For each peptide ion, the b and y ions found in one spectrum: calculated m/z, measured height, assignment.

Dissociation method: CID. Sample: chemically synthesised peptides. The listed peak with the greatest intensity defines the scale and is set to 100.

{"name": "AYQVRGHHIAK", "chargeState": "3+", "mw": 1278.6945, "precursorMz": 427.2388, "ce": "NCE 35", "moz": [147.113, 166.121, 218.150, 234.650, 235.108, 303.180, 309.672, 331.234, 331.690, 338.182, 363.166, 406.712, 409.741, 459.275, 462.235, 468.293, 475.241, 523.304, 531.783, 567.302, 604.836, 605.352, 618.336, 662.373, 675.357, 812.416, 917.543], "abundance": [4, 1, 4, 19, 19, 1, 2, 4, 2, 1, 5, 14, 13, 32, 4, 7, 10, 100, 10, 39, 34, 34, 1, 2, 1, 3, 1], "label": ["y(1)+", "y(3)++", "y(2)+", "y(4)++", "b(2)+", "y(5)++", "b(5)++", "y(3)+", "y(6)++", "b(6)++", "b(3)+", "b(7)++", "y(7)++", "y(8)++", "b(4)+", "y(4)+", "b(8)++", "y(9)++", "b(9)++", "b(10)++", "y(10)++", "y(5)+", "b(5)+", "y(6)+", "b(6)+", "b(7)+", "y(8)+"]}

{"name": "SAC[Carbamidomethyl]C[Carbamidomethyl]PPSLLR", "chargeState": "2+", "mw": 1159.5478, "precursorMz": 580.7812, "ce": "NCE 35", "moz": [175.119, 288.203, 293.190, 319.107, 341.716, 401.287, 421.731, 479.138, 488.319, 501.747, 537.265, 576.190, 585.372, 673.243, 682.425, 760.275, 842.455, 873.359, 986.443, 1002.486, 1073.523], "abundance": [1, 3, 1, 8, 1, 2, 1, 21, 1, 100, 3, 1, 2, 1, 76, 2, 32, 4, 4, 3, 1], "label": ["y(1)+", "y(2)+", "y(5)++", "b(3)+", "y(6)++", "y(3)+", "y(7)++", "b(4)+", "y(4)+", "y(8)++", "y(9)++", "b(5)+", "y(5)+", "b(6)+", "y(6)+", "b(7)+", "y(7)+", "b(8)+", "b(9)+", "y(8)+", "y(9)+"]}

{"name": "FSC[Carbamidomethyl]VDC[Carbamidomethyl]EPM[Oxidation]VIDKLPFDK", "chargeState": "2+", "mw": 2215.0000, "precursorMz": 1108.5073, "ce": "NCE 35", "moz": [395.138, 409.208, 494.207, 506.261, 537.813, 609.234, 611.331, 619.345, 659.857, 724.379, 747.440, 769.264, 799.338, 804.394, 855.880, 861.907, 862.467, 898.307, 904.407, 911.442, 975.551, 991.457, 995.360, 1034.973, 1035.454, 1074.619, 1142.395, 1221.655, 1241.464, 1318.708, 1354.548, 1447.750, 1469.575, 1597.670, 1607.781, 1710.754, 1722.808, 1807.806, 1821.876, 1954.875, 1981.907], "abundance": [5, 4, 3, 100, 1, 17, 2, 23, 7, 2, 46, 3, 2, 15, 5, 10, 41, 25, 1, 8, 28, 25, 4, 3, 32, 10, 4, 2, 14, 88, 16, 12, 20, 7, 25, 69, 12, 1, 2, 3, 1], "label": ["b(3)+", "y(3)+", "b(4)+", "y(4)+", "y(9)++", "b(5)+", "y(10)++", "y(5)+", "y(11)++", "y(12)++", "y(6)+", "b(6)+", "b(13)++", "y(13)++", "b(14)++", "y(14)++", "y(7)+", "b(7)+", "b(15)++", "y(15)++", "y(8)+", "y(16)++", "b(8)+", "y(17)++", "b(17)++", "y(9)+", "b(9)+", "y(10)+", "b(10)+", "y(11)+", "b(11)+", "y(12)+", "b(12)+", "b(13)+", "y(13)+", "b(14)+", "y(14)+", "b(15)+", "y(15)+", "b(16)+", "y(16)+"]}

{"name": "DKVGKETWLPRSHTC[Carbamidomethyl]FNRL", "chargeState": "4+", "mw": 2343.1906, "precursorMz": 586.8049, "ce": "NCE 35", "moz": [172.102, 219.790, 244.129, 253.473, 275.161, 288.203, 315.499, 316.489, 329.182, 343.198, 345.499, 355.176, 379.706, 385.545, 397.533, 400.219, 402.246, 405.700, 437.579, 466.589, 467.579, 474.229, 512.276, 517.745, 528.314, 529.605, 545.958, 549.314, 563.288, 577.814, 599.302, 644.322, 648.325, 655.864, 668.007, 686.339, 699.380, 700.864, 701.030, 709.345, 743.729, 758.404, 767.910, 793.904, 810.393, 818.434, 844.428, 898.449, 908.949, 944.484, 947.452, 1001.507, 1029.005, 1034.484, 1057.568, 1107.055], "abundance": [1, 1, 6, 1, 1, 2, 1, 2, 2, 8, 1, 4, 2, 3, 1, 2, 3, 10, 4, 5, 3, 2, 10, 6, 16, 23, 8, 58, 19, 77, 3, 59, 5, 4, 55, 7, 4, 100, 100, 15, 7, 17, 30, 18, 3, 1, 14, 1, 12, 2, 1, 1, 1, 1, 2, 1], "label": ["b(3)++", "b(6)+++", "b(2)+", "b(7)+++", "y(4)++", "y(2)+", "b(8)+++", "y(7)+++", "b(6)++", "b(3)+", "y(8)+++", "y(5)++", "b(7)++", "b(10)+++", "y(9)+++", "b(4)+", "y(3)+", "y(6)++", "b(11)+++", "b(12)+++", "y(11)+++", "y(7)++", "b(13)+++", "y(8)++", "b(5)+", "y(12)+++", "b(14)+++", "y(4)+", "y(13)+++", "b(10)++", "b(15)+++", "y(10)++", "b(16)+++", "b(11)++", "y(16)+++", "b(17)+++", "b(12)++", "y(11)++", "y(17)+++", "y(5)+", "y(18)+++", "b(7)+", "b(13)++", "y(12)++", "y(6)+", "b(14)++", "y(13)++", "b(15)++", "y(14)++", "b(8)+", "y(7)+", "y(16)++", "b(17)++", "y(8)+", "b(9)+", "b(18)++"]}